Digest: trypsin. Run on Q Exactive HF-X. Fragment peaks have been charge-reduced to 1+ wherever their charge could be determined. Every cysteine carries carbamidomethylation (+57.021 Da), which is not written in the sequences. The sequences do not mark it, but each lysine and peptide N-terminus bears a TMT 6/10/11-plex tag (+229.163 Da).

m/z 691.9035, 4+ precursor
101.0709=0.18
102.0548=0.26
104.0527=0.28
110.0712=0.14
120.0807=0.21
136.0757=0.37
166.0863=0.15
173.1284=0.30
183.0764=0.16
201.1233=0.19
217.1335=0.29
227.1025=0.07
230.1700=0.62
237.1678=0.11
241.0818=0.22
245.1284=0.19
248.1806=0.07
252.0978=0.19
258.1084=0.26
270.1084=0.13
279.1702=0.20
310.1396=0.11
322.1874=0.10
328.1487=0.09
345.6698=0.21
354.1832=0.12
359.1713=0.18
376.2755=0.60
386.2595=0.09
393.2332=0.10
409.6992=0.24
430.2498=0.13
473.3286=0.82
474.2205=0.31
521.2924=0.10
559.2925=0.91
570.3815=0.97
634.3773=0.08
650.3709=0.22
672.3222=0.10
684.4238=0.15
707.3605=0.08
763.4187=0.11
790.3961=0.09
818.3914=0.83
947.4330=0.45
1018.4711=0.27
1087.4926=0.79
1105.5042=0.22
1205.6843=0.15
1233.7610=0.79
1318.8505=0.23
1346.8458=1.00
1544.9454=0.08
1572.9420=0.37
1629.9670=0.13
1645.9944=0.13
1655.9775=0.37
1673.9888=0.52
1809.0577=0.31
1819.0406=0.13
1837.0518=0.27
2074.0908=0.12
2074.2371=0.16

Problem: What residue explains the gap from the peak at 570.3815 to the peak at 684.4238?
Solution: Here the gap is 114.0423, a match for asparagine (N) with its residue mass of 114.0429.

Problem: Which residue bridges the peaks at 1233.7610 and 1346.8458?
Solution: That is a gap of 113.0848, so it matches leucine or isoleucine (L/I) (residue mass 113.0841).

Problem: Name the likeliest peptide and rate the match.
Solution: YQLEIKIPETYPFNPPK
P(correct): 99%

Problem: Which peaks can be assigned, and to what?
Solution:
101.0709  immonium Q
102.0548  immonium E
120.0807  immonium F
136.0757  immonium Y
230.1700  intact tag
237.1678  y(2)++
310.1396  int PET-H2O
328.1487  int PET
359.1713  int PFN
376.2755  y(1)
393.2332  b(1)
473.3286  y(2)
521.2924  b(2)
570.3815  y(3)
634.3773  b(3)
684.4238  y(4)
763.4187  b(4)
1233.7610  b(6)
1318.8505  a(7)
1346.8458  b(7)
1544.9454  a(9)
1572.9420  b(9)
1645.9944  a(10)
1655.9775  b(10)-H2O
1673.9888  b(10)
1809.0577  a(11)
1819.0406  b(11)-H2O
1837.0518  b(11)

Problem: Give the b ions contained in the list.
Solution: b1, b2, b3, b4, b6, b7, b9, b10 and b11.

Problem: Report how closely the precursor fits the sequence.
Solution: Using the theoretical m/z of 691.9028, one obtains an error of +1.1 ppm.

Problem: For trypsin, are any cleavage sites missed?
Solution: Count: 1. Location: after K6.